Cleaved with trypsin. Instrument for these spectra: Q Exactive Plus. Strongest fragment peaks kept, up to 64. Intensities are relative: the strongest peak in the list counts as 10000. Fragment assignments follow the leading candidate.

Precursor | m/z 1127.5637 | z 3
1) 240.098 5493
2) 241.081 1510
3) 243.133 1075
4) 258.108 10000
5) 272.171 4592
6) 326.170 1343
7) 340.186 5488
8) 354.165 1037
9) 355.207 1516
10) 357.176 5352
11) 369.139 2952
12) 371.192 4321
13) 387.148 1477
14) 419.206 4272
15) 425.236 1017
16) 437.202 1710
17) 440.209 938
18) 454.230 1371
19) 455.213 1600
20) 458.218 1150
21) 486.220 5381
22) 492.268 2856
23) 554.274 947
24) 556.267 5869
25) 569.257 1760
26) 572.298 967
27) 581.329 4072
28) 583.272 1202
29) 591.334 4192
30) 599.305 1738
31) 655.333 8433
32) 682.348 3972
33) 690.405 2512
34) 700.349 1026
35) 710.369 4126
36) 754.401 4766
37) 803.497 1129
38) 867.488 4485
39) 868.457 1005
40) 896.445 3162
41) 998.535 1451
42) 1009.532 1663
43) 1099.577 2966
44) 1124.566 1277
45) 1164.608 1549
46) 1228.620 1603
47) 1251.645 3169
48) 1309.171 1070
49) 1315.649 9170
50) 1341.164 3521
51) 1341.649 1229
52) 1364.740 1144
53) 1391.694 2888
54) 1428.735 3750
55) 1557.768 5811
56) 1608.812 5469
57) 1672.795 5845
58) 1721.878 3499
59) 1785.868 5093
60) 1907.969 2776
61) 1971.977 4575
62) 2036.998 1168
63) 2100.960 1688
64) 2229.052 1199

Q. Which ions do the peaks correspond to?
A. EQ-H2O internal = 240.10; EL internal = 243.13; EQ internal = 258.11; y2 = 272.17; PEL internal = 340.19; y3-CH4SO = 355.21; b3 = 357.18; EQE-H2O internal = 369.14; QEL internal = 371.19; EQE internal = 387.15; y3 = 419.21; b4 = 486.22; y4-CH4SO = 492.27; y4 = 556.27; PELLQ internal = 581.33; y5-CH4SO = 591.33; b5 = 599.31; y5 = 655.33; b6-H2O = 682.35; y6-CH4SO = 690.41; b6 = 700.35; PELLQE internal = 710.37; y6 = 754.40; y7 = 867.49; y8 = 998.54; y9 = 1099.58; y10 = 1228.62; y11-CH4SO = 1251.65; y22-CH4SO++ = 1309.17; y11 = 1315.65; y22++ = 1341.16; y12-CH4SO = 1364.74; y23++ = 1391.69; y12 = 1428.74; y13 = 1557.77; y14-CH4SO = 1608.81; y14 = 1672.80; y15-CH4SO = 1721.88; y15 = 1785.87; y16-CH4SO = 1907.97; y16 = 1971.98; y17-CH4SO = 2037.00; y18 = 2229.05

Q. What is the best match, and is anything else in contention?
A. VEQELTPELLQEWLDELSETMLVVHM(ox)PR (99%)

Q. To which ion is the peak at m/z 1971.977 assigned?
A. The ion y16 gives the peak at m/z 1971.977; it corresponds to the last 16 residues (WLDELSETMLVVHMPR), charge 1+.

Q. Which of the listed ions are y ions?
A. y2, y3, y4, y5, y6, y7, y8, y9, y10, y11, y12, y13, y14, y15, y16, y18, y22 and y23.